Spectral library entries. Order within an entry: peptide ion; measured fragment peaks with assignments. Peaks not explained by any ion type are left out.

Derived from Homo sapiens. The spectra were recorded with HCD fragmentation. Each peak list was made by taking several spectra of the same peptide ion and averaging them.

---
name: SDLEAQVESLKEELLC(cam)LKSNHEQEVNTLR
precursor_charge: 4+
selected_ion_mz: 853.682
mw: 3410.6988
peaks:
- {mass: 175.072, h: 1676, ion: "a2"}
- {mass: 175.119, h: 1192, ion: "y1"}
- {mass: 200.103, h: 1873, ion: "int. AQ"}
- {mass: 201.124, h: 1030, ion: "int. SL"}
- {mass: 203.066, h: 4408, ion: "b2"}
- {mass: 215.139, h: 1395, ion: "int. TL"}
- {mass: 229.119, h: 988, ion: "int. DL"}
- {mass: 243.134, h: 3432, ion: "int. LE"}
- {mass: 311.136, h: 888, ion: "int. EAQ-18"}
- {mass: 314.171, h: 1233, ion: "int. LEA"}
- {mass: 316.151, h: 5786, ion: "b3"}
- {mass: 329.147, h: 1286, ion: "int. EAQ"}
- {mass: 417.199, h: 1158, ion: "a4"}
- {mass: 427.183, h: 1137, ion: "b4-18"}
- {mass: 445.193, h: 3667, ion: "b4"}
- {mass: 503.293, h: 982, ion: "y4"}
- {mass: 516.230, h: 2182, ion: "b5"}
- {mass: 563.286, h: 927, ion: "y9^2+"}
- {mass: 602.364, h: 1343, ion: "y5"}
- {mass: 644.288, h: 1427, ion: "b6"}
- {mass: 663.824, h: 1473, ion: "y11^2+"}
- {mass: 727.872, h: 1668, ion: "y12^2+"}
- {mass: 728.371, h: 1701, ion: "y12^2+ isotope"}
- {mass: 731.405, h: 1381, ion: "y6"}
- {mass: 780.736, h: 1105, ion: "y19^3+"}
- {mass: 784.413, h: 1381, ion: "y13^2+"}
- {mass: 784.915, h: 1507, ion: "y13^2+ isotope"}
- {mass: 842.436, h: 908, ion: "y7-17"}
- {mass: 847.444, h: 1537, ion: "y21^3+"}
- {mass: 859.464, h: 2644, ion: "y7"}
- {mass: 864.429, h: 3049, ion: "y14^2+"}
- {mass: 890.459, h: 3736, ion: "y22^3+"}
- {mass: 920.973, h: 2749, ion: "y15^2+"}
- {mass: 923.481, h: 5257, ion: "y23^3+"}
- {mass: 966.167, h: 2792, ion: "y24^3+"}
- {mass: 966.501, h: 6062, ion: "y24^3+ isotope"}
- {mass: 977.515, h: 1444, ion: "y16^2+"}
- {mass: 988.508, h: 1542, ion: "y8"}
- {mass: 989.847, h: 8270, ion: "y25^3+"}
- {mass: 1032.860, h: 4427, ion: "y26^3+"}
- {mass: 1033.195, h: 10000, ion: "y26^3+ isotope"}
- {mass: 1042.037, h: 1432, ion: "y17^2+"}
- {mass: 1070.554, h: 2129, ion: "y27^3+"}
- {mass: 1106.555, h: 2121, ion: "y18^2+"}
- {mass: 1170.604, h: 1177, ion: "y19^2+"}
- {mass: 1270.663, h: 1026, ion: "y21^2+"}
- {mass: 1271.162, h: 1739, ion: "y21^2+ isotope"}
- {mass: 1326.648, h: 1391, ion: "y11"}
P(correct): 0.99

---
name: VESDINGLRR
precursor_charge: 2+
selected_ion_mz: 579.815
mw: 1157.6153
peaks:
- {mass: 102.055, h: 153, ion: "imm. E"}
- {mass: 112.087, h: 345, ion: "imm. R-17"}
- {mass: 175.119, h: 2538, ion: "y1"}
- {mass: 201.124, h: 2521, ion: "a2"}
- {mass: 229.119, h: 2560, ion: "b2"}
- {mass: 299.675, h: 160, ion: "y5-17^2+"}
- {mass: 308.188, h: 285, ion: "y5^2+"}
- {mass: 314.099, h: 157, ion: "int. ESD-18"}
- {mass: 314.194, h: 151, ion: "y2-17"}
- {mass: 316.151, h: 421, ion: "b3"}
- {mass: 331.220, h: 134, ion: "y2"}
- {mass: 332.109, h: 164, ion: "int. ESD"}
- {mass: 356.217, h: 186, ion: "y6-17^2+"}
- {mass: 364.730, h: 10000, ion: "y6^2+"}
- {mass: 413.167, h: 226, ion: "b4-18"}
- {mass: 413.735, h: 128, ion: "y7-17^2+"}
- {mass: 422.244, h: 518, ion: "y7^2+"}
- {mass: 431.178, h: 940, ion: "b4"}
- {mass: 456.756, h: 220, ion: "y8-18^2+"}
- {mass: 457.251, h: 218, ion: "y8-17^2+"}
- {mass: 465.760, h: 6182, ion: "y8^2+"}
- {mass: 484.300, h: 678, ion: "y4-17"}
- {mass: 501.327, h: 454, ion: "y4"}
- {mass: 516.267, h: 257, ion: "a5"}
- {mass: 521.274, h: 195, ion: "y9-18^2+"}
- {mass: 521.773, h: 226, ion: "y9-17^2+"}
- {mass: 530.281, h: 1092, ion: "y9^2+"}
- {mass: 544.259, h: 184, ion: "b5"}
- {mass: 570.810, h: 1997, ion: "prec-18^2+"}
- {mass: 571.307, h: 2518, ion: "prec-17^2+"}
- {mass: 598.343, h: 1460, ion: "y5-17"}
- {mass: 615.370, h: 655, ion: "y5"}
- {mass: 711.427, h: 661, ion: "y6-17"}
- {mass: 728.455, h: 397, ion: "y6"}
- {mass: 826.455, h: 476, ion: "y7-17"}
- {mass: 843.482, h: 198, ion: "y7"}
- {mass: 913.487, h: 2780, ion: "y8-17"}
- {mass: 930.513, h: 829, ion: "y8"}
- {mass: 956.521, h: 215, ion: "a9"}
- {mass: 984.513, h: 1563, ion: "b9"}
- {mass: 1042.529, h: 791, ion: "y9-17"}
- {mass: 1059.553, h: 155, ion: "y9"}
P(correct): 0.99